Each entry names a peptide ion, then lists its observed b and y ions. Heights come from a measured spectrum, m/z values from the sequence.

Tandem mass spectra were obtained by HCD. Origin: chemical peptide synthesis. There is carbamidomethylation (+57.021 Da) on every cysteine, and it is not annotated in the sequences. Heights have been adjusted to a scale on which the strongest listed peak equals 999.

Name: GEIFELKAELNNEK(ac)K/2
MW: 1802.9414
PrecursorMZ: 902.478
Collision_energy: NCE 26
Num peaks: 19
147.113 130 y1+
300.155 460 b3+
317.218 420 y2+
576.266 230 b5+
674.347 230 y5+
689.350 210 b6+
752.904 669 y12++
787.431 250 y6+
809.446 689 y13++
888.483 220 b8+
916.473 200 y7+
987.511 999 y8+
1017.525 180 b9+
1115.605 849 y9+
1130.609 150 b10+
1228.690 430 y10+
1357.732 180 y11+
1358.695 200 b12+
1504.801 190 y12+

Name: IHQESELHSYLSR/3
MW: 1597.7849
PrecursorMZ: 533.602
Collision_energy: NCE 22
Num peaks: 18
251.150 777 b2+
262.151 14 y2+
375.235 28 y3+
379.209 83 b3+
381.698 153 y6++
438.240 319 y7++
487.738 250 b8++
508.251 42 b4+
531.254 83 b9++
538.298 69 y4+
546.278 111 y9++
610.799 180 y10++
625.330 208 y5+
674.828 999 y11++
724.326 111 b6+
743.358 55 y12++
762.389 42 y6+
837.410 55 b7+

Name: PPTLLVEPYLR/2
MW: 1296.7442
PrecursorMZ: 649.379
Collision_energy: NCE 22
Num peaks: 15
175.119 150 y1+
195.113 60 b2+
296.160 60 b3+
409.245 190 b4+
522.329 340 b5+
548.319 539 y4+
600.853 999 y10++
621.397 220 b6+
677.362 310 y5+
750.440 410 b7+
776.430 490 y6+
889.514 370 y7+
1002.598 170 y8+
1103.646 200 y9+
1200.699 180 y10+

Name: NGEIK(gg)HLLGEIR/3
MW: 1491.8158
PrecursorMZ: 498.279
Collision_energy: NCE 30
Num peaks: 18
172.072 160 b2+
175.119 140 y1+
288.203 300 y2+
294.179 30 y5++
301.114 120 b3+
414.198 30 b4+
417.246 30 y3+
419.251 200 y7++
453.743 50 b7++
474.267 829 y4+
540.320 290 y8++
587.351 480 y5+
596.862 330 y9++
661.383 290 y10++
689.894 999 y11++
700.435 260 y6+
793.395 40 b6+
837.494 250 y7+

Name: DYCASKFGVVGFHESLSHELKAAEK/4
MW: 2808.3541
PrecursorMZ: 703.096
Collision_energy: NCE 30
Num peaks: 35
147.113 466 y1+
279.098 333 b2+
347.193 133 y3+
418.230 200 y4+
439.128 333 b3+
463.259 133 y8++
493.591 266 y13+++
510.165 67 b4+
542.614 67 y14+++
546.325 200 y5+
561.621 266 y15+++
594.644 133 y16+++
606.833 133 y11++
646.674 67 y18+++
659.409 333 y6+
671.354 400 y12++
695.697 67 y19+++
717.658 133 b19+++
734.838 67 b13++
738.395 200 y20+++
739.884 400 y13++
767.406 266 y21+++
788.451 266 y7+
791.085 533 y22+++
813.418 200 y14++
841.928 666 y15++
844.429 999 y23+++
888.423 200 b24+++
891.463 400 y16++
925.510 133 y8+
929.382 133 b8+
940.997 133 y17++
969.508 333 y18++
1028.451 133 b9+
1043.042 200 y19++

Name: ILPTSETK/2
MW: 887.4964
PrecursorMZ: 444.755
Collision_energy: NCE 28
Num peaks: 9
227.175 190 b2+
248.160 70 y2+
331.671 769 y6++
377.203 10 y3+
388.213 20 y7++
464.235 70 y4+
565.283 100 y5+
662.336 999 y6+
775.420 30 y7+

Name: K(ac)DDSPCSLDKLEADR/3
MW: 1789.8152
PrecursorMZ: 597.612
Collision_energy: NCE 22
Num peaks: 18
175.119 80 y1+
286.140 240 b2+
366.206 70 y6++
401.167 100 b3+
423.719 20 y7++
488.199 80 b4+
490.226 20 y4+
523.777 30 y9++
603.310 80 y5+
651.306 20 b11++
652.319 430 y11++
695.835 300 y12++
715.827 30 b12++
753.349 999 y13++
808.859 70 b14++
810.862 549 y14++
846.432 30 y7+
1060.425 50 b9+

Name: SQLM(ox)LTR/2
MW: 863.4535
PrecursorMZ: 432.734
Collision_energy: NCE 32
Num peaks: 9
175.119 318 y1+
216.098 908 b2+
268.647 30 y4++
276.167 227 y2+
325.189 76 y5++
329.182 106 b3+
389.251 500 y3+
536.286 575 y4+
649.370 999 y5+

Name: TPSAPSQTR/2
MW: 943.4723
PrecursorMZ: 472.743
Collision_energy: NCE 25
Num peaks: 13
175.119 12 y1+
199.108 265 b2+
286.140 72 b3+
294.659 289 y5++
330.177 24 y6++
357.177 253 b4+
373.693 36 y7++
422.220 759 y8++
491.257 48 y4+
588.310 999 y5+
659.347 169 y6+
746.379 530 y7+
843.432 36 y8+

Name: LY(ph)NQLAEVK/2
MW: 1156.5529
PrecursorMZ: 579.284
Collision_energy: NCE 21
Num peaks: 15
147.113 390 y1+
246.181 559 y2+
357.121 849 b2+
375.224 310 y3+
446.261 609 y4+
471.164 190 b3+
559.345 370 y5+
599.223 390 b4+
687.404 190 y6+
712.307 370 b5+
783.344 190 b6+
801.446 999 y7+
912.386 290 b7+
1011.455 210 b8+
1044.476 350 y8+

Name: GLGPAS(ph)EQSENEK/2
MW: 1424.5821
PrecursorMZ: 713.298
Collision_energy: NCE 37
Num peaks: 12
147.113 879 y1+
171.113 460 b2+
228.134 220 b3+
276.155 300 y2+
390.198 589 y3+
519.241 280 y4+
599.735 310 y10++
606.273 999 y5+
628.246 110 y11++
734.332 509 y6+
863.374 300 y7+
1030.372 200 y8+

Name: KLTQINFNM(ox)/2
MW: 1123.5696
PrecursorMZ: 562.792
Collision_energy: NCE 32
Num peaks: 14
166.053 999 y1+
242.186 120 b2+
280.096 470 y2+
343.234 100 b3+
349.713 40 b6++
423.248 60 b7++
427.165 100 y3+
471.293 210 b4+
541.208 50 y4+
584.377 340 b5+
698.420 320 b6+
845.488 220 b7+
959.531 160 b8+
996.482 20 y8+